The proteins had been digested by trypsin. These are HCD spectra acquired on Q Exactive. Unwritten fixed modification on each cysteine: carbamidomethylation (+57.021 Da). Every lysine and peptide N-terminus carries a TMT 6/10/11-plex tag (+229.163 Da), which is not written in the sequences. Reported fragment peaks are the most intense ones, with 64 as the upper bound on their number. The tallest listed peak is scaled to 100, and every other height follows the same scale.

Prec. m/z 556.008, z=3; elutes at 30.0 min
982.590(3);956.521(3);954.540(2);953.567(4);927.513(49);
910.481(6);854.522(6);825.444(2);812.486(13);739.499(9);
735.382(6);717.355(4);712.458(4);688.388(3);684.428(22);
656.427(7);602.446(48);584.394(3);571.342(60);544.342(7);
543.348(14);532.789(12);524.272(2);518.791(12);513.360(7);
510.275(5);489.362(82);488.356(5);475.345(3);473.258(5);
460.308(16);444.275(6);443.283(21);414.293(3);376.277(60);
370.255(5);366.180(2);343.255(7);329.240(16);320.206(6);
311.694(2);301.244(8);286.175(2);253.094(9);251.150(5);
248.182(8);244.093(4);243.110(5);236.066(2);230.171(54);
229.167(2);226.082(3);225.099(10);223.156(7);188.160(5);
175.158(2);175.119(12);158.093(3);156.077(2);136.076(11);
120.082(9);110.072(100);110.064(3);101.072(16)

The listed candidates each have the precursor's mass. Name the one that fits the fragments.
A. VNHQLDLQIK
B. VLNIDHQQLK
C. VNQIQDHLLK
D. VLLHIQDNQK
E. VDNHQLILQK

Answer: C
Matching the b and y ions to the spectrum gives 4 for A, 3 for B, 13 for C, 2 for D and 2 for E.

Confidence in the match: 99%
Fragment assignments: Imm-H = 110.072, y2 = 489.362, b3 = 571.342, y1 = 376.277, intact tag = 230.171, b6 = 927.513, y3 = 602.446, b4 = 684.428, b2 = 443.283, b1 = 329.240, Imm-Q = 101.072, a3 = 543.348, b5 = 812.486, b7++ = 532.789, internal-DH-CO = 225.099, y4 = 739.499, internal-DH = 253.094, a1 = 301.244, a4 = 656.427, internal-HL-CO = 223.156, b6-NH3 = 910.481, internal-HL = 251.150, internal-NQ = 243.110, y4++ = 370.255, internal-QD = 244.093, y6 = 982.590, internal-DHL = 366.180, b7-NH3++ = 524.272